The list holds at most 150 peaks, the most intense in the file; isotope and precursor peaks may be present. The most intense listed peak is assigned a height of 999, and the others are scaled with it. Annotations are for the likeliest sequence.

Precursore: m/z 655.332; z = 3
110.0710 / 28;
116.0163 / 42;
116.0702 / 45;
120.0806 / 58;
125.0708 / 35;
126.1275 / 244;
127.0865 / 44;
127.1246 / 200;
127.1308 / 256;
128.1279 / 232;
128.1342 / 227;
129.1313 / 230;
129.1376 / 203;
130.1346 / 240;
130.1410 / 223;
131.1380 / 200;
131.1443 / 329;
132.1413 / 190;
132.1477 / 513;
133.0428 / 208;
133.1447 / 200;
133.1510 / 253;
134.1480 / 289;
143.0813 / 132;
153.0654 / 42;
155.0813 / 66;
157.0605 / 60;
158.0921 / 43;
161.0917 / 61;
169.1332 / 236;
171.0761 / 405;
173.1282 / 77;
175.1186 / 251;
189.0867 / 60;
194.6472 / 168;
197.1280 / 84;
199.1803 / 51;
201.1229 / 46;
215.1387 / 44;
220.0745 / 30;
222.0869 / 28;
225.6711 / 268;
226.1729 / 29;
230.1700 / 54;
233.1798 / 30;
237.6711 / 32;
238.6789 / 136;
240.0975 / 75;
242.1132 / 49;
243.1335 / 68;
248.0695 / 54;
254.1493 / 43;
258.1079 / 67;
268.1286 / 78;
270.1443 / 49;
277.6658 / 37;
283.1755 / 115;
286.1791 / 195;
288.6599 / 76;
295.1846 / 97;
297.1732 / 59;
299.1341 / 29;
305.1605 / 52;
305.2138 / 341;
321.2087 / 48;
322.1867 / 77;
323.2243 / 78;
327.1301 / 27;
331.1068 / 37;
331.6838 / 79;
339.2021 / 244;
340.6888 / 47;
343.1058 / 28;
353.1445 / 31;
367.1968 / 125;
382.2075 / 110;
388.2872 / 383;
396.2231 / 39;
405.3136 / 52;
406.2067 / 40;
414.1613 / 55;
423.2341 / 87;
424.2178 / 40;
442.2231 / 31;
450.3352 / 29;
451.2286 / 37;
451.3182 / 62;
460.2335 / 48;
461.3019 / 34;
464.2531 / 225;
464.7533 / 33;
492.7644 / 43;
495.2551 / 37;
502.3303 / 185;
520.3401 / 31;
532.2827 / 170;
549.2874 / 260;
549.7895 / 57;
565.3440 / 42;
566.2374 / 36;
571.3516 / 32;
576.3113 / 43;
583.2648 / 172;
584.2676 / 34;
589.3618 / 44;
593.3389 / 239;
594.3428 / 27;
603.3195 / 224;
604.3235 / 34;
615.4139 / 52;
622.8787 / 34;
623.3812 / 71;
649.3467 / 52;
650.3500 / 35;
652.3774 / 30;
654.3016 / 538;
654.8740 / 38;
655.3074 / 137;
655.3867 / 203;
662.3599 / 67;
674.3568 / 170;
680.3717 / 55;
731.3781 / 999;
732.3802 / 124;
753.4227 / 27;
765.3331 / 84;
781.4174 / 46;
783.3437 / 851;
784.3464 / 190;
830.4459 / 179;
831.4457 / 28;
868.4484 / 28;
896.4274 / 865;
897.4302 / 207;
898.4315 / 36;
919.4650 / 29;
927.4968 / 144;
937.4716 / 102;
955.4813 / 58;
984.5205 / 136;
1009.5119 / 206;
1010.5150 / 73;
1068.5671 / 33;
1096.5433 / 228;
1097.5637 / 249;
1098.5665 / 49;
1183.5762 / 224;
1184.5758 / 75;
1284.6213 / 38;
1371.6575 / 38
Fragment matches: 120.08 = imm(F), 126.13 = reporter, 127.12 = reporter, 127.13 = reporter, 128.13 = reporter, 128.13 = reporter, 129.13 = reporter, 129.14 = reporter, 130.13 = reporter, 130.14 = reporter, 131.14 = reporter, 131.14 = reporter, 132.14 = reporter, 132.15 = reporter, 133.04 = imm(C(cam)), 133.14 = reporter, 133.15 = reporter, 134.15 = reporter, 158.09 = y1-NH3+, 175.12 = y1+, 288.66 = b2-NH3++, 297.17 = b2++, 305.16 = y2-NH3+, 305.21 = cleaved tag, 322.19 = y2+, 331.68 = b3-H2O++, 340.69 = b3++, 382.21 = b4-H2O++, 405.31 = a1+, 406.21 = y3-NH3+, 423.23 = y3+, 565.34 = a2+, 566.24 = y4-NH3+, 576.31 = b2-NH3+, 583.26 = y4+, 584.27 = y4+ M+1, 593.34 = b2+, 594.34 = b2+ M+1, 652.38 = a3+, 662.36 = b3-H2O+, 680.37 = b3+, 753.42 = a4+, 765.33 = y6-H2O+, 781.42 = b4+, 783.34 = y6+, 784.35 = y6+ M+1, 868.45 = b5+, 896.43 = y7+, 897.43 = y7+ M+1, 898.43 = y7+ M+2, 937.47 = b6-H2O+, 955.48 = b6+, 1009.51 = y8+, 1010.52 = y8+ M+1, 1068.57 = b7+, 1096.54 = y9+, 1183.58 = y10+, 1184.58 = y10+ M+1, 1284.62 = y11+, 1371.66 = y12+
Leading candidate: (tmtpro)-KC(cam)STSSLLEAC(cam)TFR
Chance of being right: 75%
Other contenders: K(tmtpro)C(cam)STSSLLEAC(cam)TFR (prob. 25%)
Neutral mass: 1962.974 Da

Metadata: The sample originates from Homo sapiens. Proteolysis: trypsin. These are HCD spectra acquired on Orbitrap Exploris 480.